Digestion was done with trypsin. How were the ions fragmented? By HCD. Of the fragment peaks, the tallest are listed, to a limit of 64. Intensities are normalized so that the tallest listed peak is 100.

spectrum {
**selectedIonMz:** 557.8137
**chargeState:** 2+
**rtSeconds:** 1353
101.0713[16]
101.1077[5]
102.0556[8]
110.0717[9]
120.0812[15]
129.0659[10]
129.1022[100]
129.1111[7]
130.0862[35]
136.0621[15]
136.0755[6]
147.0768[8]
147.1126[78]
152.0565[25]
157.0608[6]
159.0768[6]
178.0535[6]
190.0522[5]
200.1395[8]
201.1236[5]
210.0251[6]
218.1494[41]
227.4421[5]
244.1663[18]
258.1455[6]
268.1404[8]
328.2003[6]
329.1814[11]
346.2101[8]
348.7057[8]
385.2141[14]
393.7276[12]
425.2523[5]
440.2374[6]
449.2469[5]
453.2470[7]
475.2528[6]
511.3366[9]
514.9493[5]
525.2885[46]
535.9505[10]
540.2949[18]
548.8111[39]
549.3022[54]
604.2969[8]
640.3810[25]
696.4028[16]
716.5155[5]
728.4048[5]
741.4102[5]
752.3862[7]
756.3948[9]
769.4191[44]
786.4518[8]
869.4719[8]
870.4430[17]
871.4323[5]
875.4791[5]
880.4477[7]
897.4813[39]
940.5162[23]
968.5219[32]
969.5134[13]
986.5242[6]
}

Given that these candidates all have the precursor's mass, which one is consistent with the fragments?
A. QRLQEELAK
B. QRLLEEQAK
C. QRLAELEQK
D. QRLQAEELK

The answer is B, QRLLEEQAK. Matched b and y ions: 5 for A, 12 for B, 2 for C and 2 for D.

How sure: 99%
Labelled peaks:
y1-H2O: 129.10
y1: 147.11
precursor-NH3 2+: 549.30
b6: 769.42
y2: 218.15
precursor-H2O 2+: 548.81
b7: 897.48
y1-NH3: 130.09
b8: 968.52
b5: 640.38
a1: 101.07
b6 2+: 385.21
y3-NH3: 329.18
b4: 511.34
y2-H2O: 200.14
y3: 346.21
imm E: 102.06
y5: 604.30
b2-NH3: 268.14
b6-NH3: 752.39
b7-NH3: 880.45
y3-H2O: 328.20
y4: 475.25
b7-H2O 2+: 440.24
b7 2+: 449.25
imm K: 101.11
y2-NH3: 201.12